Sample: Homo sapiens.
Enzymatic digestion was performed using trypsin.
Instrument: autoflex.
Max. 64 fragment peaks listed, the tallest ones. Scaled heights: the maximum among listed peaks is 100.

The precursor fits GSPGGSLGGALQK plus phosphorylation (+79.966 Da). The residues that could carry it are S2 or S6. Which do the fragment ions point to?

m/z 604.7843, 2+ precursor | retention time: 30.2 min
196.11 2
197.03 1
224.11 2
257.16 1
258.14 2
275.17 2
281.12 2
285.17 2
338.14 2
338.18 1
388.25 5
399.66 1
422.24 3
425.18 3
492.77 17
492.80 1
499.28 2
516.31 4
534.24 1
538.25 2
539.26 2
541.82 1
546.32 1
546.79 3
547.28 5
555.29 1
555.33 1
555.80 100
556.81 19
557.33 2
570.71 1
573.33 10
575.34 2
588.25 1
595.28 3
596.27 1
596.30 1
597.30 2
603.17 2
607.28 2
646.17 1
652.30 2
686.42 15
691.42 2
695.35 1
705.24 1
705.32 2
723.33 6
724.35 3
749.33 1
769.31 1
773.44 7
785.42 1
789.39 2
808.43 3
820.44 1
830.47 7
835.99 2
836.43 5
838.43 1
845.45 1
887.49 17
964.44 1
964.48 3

GS(+79.97)PGGSLGGALQK, with S2 as the site. Looking at y11^2 at 492.77, y9 at 830.47 and y10 at 887.49, the match is with S2, not with S6.

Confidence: confident
Fragment ions: 197.03: a2; 258.14: y2-17; 281.12: b4-98; 338.14: b5-98; 388.25: y3; 425.18: b6-98; 492.77: y11^2; 516.31: y5; 555.80: parent-98^2; 573.33: y6; 595.28: b8-98; 596.27: parent-17^2; 652.30: b9-98; 686.42: y7; 723.33: b10-98; 773.44: y8; 830.47: y9; 836.43: b11-98; 887.49: y10; 964.48: b12-98